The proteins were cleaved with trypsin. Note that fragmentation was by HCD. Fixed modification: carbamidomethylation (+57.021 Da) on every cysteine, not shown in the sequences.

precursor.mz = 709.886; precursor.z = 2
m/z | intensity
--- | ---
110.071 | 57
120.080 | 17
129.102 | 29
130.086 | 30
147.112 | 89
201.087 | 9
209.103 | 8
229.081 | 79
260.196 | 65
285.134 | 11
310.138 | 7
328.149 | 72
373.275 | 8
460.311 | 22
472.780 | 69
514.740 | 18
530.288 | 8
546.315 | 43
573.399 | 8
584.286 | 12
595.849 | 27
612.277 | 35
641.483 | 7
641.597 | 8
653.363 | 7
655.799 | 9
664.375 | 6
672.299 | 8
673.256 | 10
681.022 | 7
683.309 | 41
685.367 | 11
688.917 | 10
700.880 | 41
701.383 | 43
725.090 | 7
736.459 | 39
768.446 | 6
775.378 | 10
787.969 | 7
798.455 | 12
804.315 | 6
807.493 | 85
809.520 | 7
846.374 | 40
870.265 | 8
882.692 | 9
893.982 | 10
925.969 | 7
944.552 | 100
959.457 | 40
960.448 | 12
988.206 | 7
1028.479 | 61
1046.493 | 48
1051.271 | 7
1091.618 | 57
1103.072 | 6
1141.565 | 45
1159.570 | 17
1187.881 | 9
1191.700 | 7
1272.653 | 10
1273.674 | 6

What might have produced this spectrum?
(+42.01)-ADVFHAYLSLLK
Confidence: 99%

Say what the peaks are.
- 110.071: Imm-H
- 120.080: Imm-F
- 129.102: y1-H2O
- 130.086: y1-NH3
- 147.112: y1
- 201.087: a2
- 209.103: internal-HA
- 229.081: b2
- 260.196: y2
- 285.134: internal-FH
- 310.138: b3-H2O
- 328.149: b3
- 373.275: y3
- 460.311: y4
- 472.780: y8++
- 514.740: b9-H2O++
- 546.315: y9++
- 573.399: y5
- 595.849: y10++
- 612.277: b5
- 653.363: y11++
- 683.309: b6
- 700.880: precursor-H2O++
- 701.383: precursor-H2O++ isotope
- 736.459: y6
- 807.493: y7
- 846.374: b7
- 944.552: y8
- 959.457: b8
- 1028.479: b9-H2O
- 1046.493: b9
- 1091.618: y9
- 1141.565: b10-H2O
- 1159.570: b10
- 1272.653: b11

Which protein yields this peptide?
Cullin-associated NEDD8-dissociated protein 1 (CAND1, Q86VP6), residues 392 to 403.

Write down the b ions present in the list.
b2, b3, b5, b6, b7, b8, b9, b10 and b11.

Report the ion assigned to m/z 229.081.
That's b2 at m/z 229.081, in other words the first 2 residues (AD), charge 1+.